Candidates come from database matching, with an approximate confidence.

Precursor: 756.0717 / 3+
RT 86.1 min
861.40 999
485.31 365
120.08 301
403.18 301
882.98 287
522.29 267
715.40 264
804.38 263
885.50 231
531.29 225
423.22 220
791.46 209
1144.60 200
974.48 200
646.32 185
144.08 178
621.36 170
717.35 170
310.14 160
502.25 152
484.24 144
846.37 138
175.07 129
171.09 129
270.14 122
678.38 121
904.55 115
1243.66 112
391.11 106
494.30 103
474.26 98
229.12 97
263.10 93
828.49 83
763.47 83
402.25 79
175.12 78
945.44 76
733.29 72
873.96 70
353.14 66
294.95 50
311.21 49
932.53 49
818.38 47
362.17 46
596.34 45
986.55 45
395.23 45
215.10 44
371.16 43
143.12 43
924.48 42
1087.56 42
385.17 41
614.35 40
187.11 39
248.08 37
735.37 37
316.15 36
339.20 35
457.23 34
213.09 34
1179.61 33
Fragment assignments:
mz,ion
175.12,y1 +R
402.25,y3 +NL
531.29,y4 +E
646.32,y5 +D
717.35,y6 +A
804.38,y7 +S
861.40,y8 +G
974.48,y9 +L
1087.56,y10 +L
1144.60,y11 +G
1243.66,y12 +V
882.98,y17²⁺
932.53,y18²⁺ +V
175.07,b2 +SS
403.18,b4 +ID
502.25,b5 +V
924.48,b9
1179.61,b12 +VVG
873.96,y17-H2O²⁺
270.14,b3-H2O
385.17,b4-H2O
484.24,b5-H2O
474.26,a5
187.11,internal DV-CO
213.09,internal PD
215.10,internal DV
229.12,internal ID
310.14,internal PPD
316.15,internal SID
423.22,internal PPDL
522.29,internal PPDLV
621.36,internal PPDLVV
Shortlist:
1) SSIDVPPDLVVGLLGSADENLR - 0.99
Formula: C98H164N26O35 | Calculated monoisotopic mass: 2265.1852 Da | Precursor mass error: +3.5 ppm | Protein's organism: Mycobacterium tuberculosis | Residues whose order the peaks leave open: I3-D4, P6-L9, N20-L21

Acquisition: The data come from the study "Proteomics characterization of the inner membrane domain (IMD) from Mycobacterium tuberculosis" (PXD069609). Source species: Mycobacterium tuberculosis TBR27. Recorded for this sample: material: inner membrane domain fraction; medium: Middlebrook 7H9 with OADC. The proteins had been digested by trypsin. Instrument of acquisition: Q Exactive.